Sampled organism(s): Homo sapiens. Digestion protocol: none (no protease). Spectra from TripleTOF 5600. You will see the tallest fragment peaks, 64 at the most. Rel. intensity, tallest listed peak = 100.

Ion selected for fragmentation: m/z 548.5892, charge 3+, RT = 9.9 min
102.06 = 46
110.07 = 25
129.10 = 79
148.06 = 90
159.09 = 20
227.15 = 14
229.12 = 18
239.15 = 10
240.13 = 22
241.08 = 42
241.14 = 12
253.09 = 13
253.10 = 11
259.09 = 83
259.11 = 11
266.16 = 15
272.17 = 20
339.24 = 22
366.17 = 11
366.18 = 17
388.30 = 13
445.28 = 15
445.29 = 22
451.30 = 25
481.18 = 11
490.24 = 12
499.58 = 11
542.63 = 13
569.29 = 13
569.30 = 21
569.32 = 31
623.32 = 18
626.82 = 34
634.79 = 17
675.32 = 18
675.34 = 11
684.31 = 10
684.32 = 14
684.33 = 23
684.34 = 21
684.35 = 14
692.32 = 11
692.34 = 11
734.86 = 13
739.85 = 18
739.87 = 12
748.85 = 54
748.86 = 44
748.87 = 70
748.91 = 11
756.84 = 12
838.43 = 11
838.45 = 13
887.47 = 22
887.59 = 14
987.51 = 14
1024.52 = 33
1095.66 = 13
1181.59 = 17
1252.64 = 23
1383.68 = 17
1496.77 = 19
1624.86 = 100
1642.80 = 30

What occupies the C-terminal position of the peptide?
The residue is glutamate (E).

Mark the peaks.
148.06 = y1; 229.12 = b2; 366.18 = b3; 623.32 = b5; 838.45 = b7; 1024.52 = b8; 569.30 = b9++; 1252.64 = b10; 626.82 = b10++; 684.33 = b11++; 748.85 = b12++; 259.09 = y2-H2O; 756.84 = y12-H2O++; 692.34 = b6-H2O; 675.32 = b11-H2O++; 739.85 = b12-H2O++; 102.06 = imm(E); 110.07 = imm(H)

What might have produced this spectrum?
IDHKESKWIDDEE
Chance of being right: 99%

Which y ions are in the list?
y1.

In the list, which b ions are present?
b2, b3, b5, b7, b8, b9, b10, b11 and b12.